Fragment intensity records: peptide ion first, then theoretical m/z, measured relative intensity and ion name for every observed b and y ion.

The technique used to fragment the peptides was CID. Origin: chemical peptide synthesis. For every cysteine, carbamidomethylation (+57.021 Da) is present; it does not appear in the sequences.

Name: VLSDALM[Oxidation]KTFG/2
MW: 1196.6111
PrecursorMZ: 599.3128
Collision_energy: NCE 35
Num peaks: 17
213.160 6 b_2
223.108 29 y_2
415.219 3 b_4
437.739 3 b_8^2
452.250 13 y_4
486.256 10 b_5
488.263 68 b_9^2
493.237 10 y_9^2
549.779 3 y_10^2
561.797 71 b_10^2
712.370 13 y_6
746.375 10 b_7
783.407 6 y_7
874.470 10 b_8
898.434 6 y_8
975.518 100 b_9
985.466 29 y_9

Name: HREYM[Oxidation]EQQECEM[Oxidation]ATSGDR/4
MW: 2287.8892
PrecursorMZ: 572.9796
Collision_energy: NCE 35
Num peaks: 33
175.119 4 y_1
268.127 4 y_5^2
290.146 4 y_2
294.167 6 b_2
347.167 20 y_3
367.158 4 b_5^2
377.163 6 y_7^2
416.509 12 b_9^3
431.679 6 b_6^2
434.199 37 y_4
441.685 6 y_8^2
469.852 4 b_10^3
495.709 27 b_7^2
512.866 8 b_11^3
521.700 4 y_9^2
535.247 35 y_5
559.738 47 b_8^2
561.878 100 b_12^3
585.557 20 b_13^3
586.273 12 b_4
606.284 27 y_6
619.240 59 b_14^3
624.259 33 b_9^2
648.250 6 b_15^3
704.274 33 b_10^2
705.600 8 b_17^3
733.309 2 b_5
753.320 8 y_7
768.796 43 b_11^2
842.313 35 b_12^2
877.832 18 b_13^2
882.362 2 y_8
928.356 2 b_14^2

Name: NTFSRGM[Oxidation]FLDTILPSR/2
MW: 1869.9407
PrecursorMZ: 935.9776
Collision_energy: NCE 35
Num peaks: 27
359.204 6 y_3
472.288 5 y_4
585.372 4 y_5
604.821 1 y_10^2
606.299 6 b_5
643.795 2 b_11^2
663.321 3 b_6
686.420 100 y_6
700.337 1 b_12^2
754.898 1 y_13^2
756.879 2 b_13^2
801.446 9 y_7
805.406 3 b_14^2
810.356 2 b_7
828.432 3 y_14^2
848.922 3 b_15^2
878.956 6 y_15^2
914.531 26 y_8
957.425 1 b_8
1061.599 2 y_9
1070.509 3 b_9
1185.536 45 b_10
1208.634 2 y_10
1265.656 5 y_11
1399.667 2 b_12
1512.752 7 b_13
1696.836 2 b_15

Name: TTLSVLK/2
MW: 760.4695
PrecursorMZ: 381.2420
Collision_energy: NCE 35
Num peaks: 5
147.113 5 y_1
203.103 38 b_2
446.297 12 y_4
559.381 100 y_5
660.429 5 y_6

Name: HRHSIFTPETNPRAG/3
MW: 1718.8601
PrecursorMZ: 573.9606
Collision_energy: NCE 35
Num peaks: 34
200.619 4 y_4^2
257.640 4 y_5^2
259.633 4 b_4^2
294.167 5 b_2
303.178 4 y_3
316.175 12 b_5^2
389.709 27 b_6^2
400.230 20 y_4
421.212 100 y_8^2
431.226 57 b_3
440.233 61 b_7^2
471.736 30 y_9^2
488.759 9 b_8^2
514.273 20 y_5
518.258 12 b_4
545.270 34 y_10^2
553.281 30 b_9^2
601.812 5 y_11^2
603.804 18 b_10^2
615.321 27 y_6
631.342 12 b_5
645.328 2 y_12^2
660.826 9 b_11^2
713.857 9 y_13^2
744.363 12 y_7
778.411 14 b_6
787.403 4 b_13^2
791.908 4 y_14^2
822.921 4 b_14^2
841.416 79 y_8
879.458 23 b_7
942.464 11 y_9
976.511 2 b_8
1089.532 7 y_10

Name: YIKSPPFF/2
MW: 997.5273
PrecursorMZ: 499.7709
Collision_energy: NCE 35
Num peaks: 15
166.086 14 y_1
277.155 28 b_2
313.155 6 y_2
343.697 6 b_6^2
405.250 5 b_3
410.207 5 y_3
417.231 21 b_7^2
492.282 6 b_4
507.260 6 y_4
589.334 2 b_5
594.292 13 y_5
686.387 3 b_6
722.387 100 y_6
833.456 37 b_7
835.471 4 y_7